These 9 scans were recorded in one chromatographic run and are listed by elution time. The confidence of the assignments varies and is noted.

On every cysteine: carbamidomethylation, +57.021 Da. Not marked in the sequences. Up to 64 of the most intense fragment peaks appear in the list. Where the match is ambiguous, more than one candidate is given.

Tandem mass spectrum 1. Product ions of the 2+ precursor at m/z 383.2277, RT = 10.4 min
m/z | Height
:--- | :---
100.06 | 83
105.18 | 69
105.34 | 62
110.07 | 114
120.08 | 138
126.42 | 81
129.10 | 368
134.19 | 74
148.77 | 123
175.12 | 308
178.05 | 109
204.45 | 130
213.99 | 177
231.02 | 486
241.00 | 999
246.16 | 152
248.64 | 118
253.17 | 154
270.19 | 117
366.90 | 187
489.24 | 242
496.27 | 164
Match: VIGVSYK (confidence 55%)
Ion assignments:
y1-18: 129.10
y4: 496.27

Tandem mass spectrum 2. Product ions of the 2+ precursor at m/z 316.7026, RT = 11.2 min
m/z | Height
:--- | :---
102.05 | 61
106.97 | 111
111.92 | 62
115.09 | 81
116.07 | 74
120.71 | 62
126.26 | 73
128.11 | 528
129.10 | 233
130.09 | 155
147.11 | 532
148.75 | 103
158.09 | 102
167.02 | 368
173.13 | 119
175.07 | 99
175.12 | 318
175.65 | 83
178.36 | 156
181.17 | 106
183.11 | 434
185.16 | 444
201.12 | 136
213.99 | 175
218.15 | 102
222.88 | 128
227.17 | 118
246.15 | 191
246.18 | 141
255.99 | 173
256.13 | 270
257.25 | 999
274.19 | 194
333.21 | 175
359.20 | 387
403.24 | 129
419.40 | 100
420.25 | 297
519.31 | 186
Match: unassigned

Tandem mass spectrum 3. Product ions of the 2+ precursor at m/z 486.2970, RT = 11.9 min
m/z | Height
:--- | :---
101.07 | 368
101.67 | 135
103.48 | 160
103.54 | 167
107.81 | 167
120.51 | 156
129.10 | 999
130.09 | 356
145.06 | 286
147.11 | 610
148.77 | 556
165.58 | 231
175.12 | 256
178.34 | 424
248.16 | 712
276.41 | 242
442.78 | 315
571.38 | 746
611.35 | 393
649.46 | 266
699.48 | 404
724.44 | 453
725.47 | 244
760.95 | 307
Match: unassigned

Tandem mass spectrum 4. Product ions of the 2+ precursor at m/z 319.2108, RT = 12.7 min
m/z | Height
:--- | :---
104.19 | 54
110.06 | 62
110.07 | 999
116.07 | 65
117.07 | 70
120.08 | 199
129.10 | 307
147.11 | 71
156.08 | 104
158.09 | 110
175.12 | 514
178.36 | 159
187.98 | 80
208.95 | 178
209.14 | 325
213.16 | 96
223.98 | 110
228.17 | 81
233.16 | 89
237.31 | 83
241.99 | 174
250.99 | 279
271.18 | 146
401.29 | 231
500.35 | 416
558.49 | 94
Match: unidentified

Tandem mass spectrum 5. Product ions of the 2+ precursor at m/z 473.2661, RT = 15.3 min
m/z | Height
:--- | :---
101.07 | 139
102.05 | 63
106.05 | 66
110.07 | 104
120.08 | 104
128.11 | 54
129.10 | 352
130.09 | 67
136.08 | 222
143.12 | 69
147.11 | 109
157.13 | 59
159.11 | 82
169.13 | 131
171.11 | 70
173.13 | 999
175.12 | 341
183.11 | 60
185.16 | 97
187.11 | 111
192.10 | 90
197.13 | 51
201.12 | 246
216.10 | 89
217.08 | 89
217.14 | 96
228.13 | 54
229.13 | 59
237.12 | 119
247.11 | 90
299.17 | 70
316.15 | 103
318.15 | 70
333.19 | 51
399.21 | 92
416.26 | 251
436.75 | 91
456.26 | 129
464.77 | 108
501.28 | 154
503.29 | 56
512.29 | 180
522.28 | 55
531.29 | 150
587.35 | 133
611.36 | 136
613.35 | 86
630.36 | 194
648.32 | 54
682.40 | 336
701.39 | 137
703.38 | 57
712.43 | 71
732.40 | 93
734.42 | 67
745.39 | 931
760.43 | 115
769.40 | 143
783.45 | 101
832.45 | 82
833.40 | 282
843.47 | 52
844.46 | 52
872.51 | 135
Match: TVELGEAVK (confidence 45%)
Ion assignments:
imm. E: 102.05
y1-18: 129.10
y1-17: 130.09
y1: 147.11
a2: 173.13
b2-18: 183.11
b2: 201.12
y8: 844.46

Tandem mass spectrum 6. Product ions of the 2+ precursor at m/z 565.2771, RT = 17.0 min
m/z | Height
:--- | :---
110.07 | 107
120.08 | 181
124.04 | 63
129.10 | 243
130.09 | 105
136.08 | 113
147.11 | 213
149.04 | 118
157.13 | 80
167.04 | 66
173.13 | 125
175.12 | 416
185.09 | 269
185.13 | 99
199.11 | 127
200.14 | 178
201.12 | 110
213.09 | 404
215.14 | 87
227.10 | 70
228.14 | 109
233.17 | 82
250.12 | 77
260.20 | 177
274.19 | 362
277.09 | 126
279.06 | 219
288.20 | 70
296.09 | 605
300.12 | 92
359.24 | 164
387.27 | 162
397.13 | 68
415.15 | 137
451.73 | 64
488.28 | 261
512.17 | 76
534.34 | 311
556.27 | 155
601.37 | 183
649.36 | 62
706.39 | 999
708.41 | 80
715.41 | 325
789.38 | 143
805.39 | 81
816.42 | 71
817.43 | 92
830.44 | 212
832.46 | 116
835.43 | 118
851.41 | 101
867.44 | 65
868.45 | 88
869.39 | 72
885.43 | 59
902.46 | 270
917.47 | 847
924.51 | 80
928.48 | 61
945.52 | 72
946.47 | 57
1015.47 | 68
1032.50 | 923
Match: no reliable match

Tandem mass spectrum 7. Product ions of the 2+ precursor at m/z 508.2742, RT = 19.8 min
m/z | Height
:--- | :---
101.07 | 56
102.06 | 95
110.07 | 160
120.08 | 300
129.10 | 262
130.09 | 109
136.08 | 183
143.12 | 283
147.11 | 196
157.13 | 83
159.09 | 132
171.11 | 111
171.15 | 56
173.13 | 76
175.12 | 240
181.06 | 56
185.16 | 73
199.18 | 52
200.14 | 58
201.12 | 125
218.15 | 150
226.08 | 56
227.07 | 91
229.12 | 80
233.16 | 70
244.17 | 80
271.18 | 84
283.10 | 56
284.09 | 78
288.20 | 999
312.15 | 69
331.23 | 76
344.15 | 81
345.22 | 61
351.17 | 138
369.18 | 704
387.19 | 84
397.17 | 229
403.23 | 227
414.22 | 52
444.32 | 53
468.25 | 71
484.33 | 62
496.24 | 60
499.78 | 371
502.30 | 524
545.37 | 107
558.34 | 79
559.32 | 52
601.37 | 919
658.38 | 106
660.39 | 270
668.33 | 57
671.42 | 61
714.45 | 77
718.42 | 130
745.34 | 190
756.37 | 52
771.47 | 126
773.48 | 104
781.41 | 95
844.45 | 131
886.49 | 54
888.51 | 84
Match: no reliable match

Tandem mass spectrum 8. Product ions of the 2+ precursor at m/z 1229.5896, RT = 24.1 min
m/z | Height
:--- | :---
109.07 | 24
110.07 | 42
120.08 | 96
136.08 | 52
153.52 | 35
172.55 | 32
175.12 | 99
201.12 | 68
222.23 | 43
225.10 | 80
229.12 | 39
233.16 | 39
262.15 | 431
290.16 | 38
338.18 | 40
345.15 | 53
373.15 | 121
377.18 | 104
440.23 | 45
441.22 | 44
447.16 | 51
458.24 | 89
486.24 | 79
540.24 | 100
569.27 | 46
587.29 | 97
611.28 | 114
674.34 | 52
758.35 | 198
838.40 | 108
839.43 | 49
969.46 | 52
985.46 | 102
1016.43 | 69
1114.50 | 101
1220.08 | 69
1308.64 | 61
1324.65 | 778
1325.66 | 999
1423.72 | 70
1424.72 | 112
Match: QNFITNGMQVPLEFNLAYDSR picked at isotope +1 (confidence 90%)
Bonds covered: 10 of 20
Residues the ladder does not order: Q1-Q9, P11-L12, N15-L16
Ion assignments:
imm. F: 120.08
imm. Y: 136.08
y1: 175.12
b2-18: 225.10
y2: 262.15
b3-17: 373.15
y3: 377.18
b4-17: 486.24
y4: 540.24
b5-17: 587.29
y5: 611.28
b7-17: 758.35
y7: 838.40
y17-17(2+): 969.46
y8: 985.46
y9: 1114.50
precursor-18(2+): 1220.08
y11: 1324.65
b12-18: 1325.66
y12: 1423.72
y12 M+1: 1424.72

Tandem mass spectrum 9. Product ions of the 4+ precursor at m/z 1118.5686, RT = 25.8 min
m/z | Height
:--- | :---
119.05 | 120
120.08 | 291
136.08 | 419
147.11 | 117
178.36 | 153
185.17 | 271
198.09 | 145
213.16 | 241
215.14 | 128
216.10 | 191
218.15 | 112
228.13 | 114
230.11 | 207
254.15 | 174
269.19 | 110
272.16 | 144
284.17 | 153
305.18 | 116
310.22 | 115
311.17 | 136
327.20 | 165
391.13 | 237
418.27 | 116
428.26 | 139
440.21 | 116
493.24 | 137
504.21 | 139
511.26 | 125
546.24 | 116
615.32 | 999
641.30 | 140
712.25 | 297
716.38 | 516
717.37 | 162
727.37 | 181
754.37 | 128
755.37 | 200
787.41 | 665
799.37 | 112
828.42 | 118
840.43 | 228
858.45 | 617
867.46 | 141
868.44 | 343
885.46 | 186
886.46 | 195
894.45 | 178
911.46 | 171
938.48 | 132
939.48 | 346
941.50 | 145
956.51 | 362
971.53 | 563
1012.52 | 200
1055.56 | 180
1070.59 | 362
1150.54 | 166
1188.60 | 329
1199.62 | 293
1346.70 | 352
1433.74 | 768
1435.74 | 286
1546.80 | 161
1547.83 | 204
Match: no peptide assigned

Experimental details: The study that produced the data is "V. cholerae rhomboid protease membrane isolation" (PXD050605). The sample comes from Vibrio cholerae O1 biovar El Tor str. N16961. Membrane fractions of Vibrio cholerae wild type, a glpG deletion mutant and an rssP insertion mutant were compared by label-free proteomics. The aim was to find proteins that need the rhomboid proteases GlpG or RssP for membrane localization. Cells lysed by French Press, membranes pelleted by ultracentrifugation, SDS-PAGE gel cut into 10 bands, in-gel trypsin digestion, nanoLC-MS/MS on Orbitrap Fusion Lumos, data-dependent acquisition. Experimental condition: strain: N16961; material: membrane fraction; fraction: gel band 10. Digestion was done with trypsin. Instrument = Orbitrap Fusion Lumos.